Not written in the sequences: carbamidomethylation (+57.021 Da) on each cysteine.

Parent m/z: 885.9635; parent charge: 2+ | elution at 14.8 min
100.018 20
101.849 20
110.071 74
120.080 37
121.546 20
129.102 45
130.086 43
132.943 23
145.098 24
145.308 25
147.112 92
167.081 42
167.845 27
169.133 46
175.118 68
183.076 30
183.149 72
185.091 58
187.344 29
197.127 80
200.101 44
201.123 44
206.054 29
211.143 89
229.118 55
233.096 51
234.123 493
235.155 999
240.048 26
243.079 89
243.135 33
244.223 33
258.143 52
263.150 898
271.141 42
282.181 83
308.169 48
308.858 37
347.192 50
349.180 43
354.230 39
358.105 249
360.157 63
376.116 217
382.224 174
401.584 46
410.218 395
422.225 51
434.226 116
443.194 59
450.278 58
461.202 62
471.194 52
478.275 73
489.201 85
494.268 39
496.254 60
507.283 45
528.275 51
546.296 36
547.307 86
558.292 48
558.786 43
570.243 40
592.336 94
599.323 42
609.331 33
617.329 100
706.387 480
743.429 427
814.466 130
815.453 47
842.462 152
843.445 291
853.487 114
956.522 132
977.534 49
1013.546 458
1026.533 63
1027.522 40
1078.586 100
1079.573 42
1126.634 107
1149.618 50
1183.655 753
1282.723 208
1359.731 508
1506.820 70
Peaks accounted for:
175.118: y(1)+ +R
349.180: y(3)+ +SS
496.254: y(4)+ +F
609.331: y(5)+ +L
706.387: y(6)+ +P
843.445: y(7)+ +H
956.522: y(8)+ +L
1013.546: y(9)+ +G
507.283: y(9)++
1126.634: y(10)+ +L
1183.655: y(11)+ +G
592.336: y(11)++
1282.723: y(12)+ +V
376.116: b(3)+ +EMD
489.201: b(4)+ +L
243.079: b(2)-H2O+
358.105: b(3)-H2O+
471.194: b(4)-H2O+
233.096: a(2)+
461.202: a(4)+
308.169: GLH internal
360.157: MDL internal
110.071: H immonium
120.080: F immonium
Sequence: EMDLVGLGLHPLFSSR [0.99]
Modifications: none
Formula: C79H127N21O23S
Monoisotopic mass: 1769.9134 Da
Matched intensity: 35%
Backbone bonds with an ion: 12 of 15
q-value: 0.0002
Measured neutral mass: 1769.912 Da
Stretches of unproven order: E1-D3

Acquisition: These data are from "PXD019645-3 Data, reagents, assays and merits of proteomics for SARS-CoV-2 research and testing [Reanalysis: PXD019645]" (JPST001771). Digested with trypsin. Spectra from Orbitrap Fusion Lumos.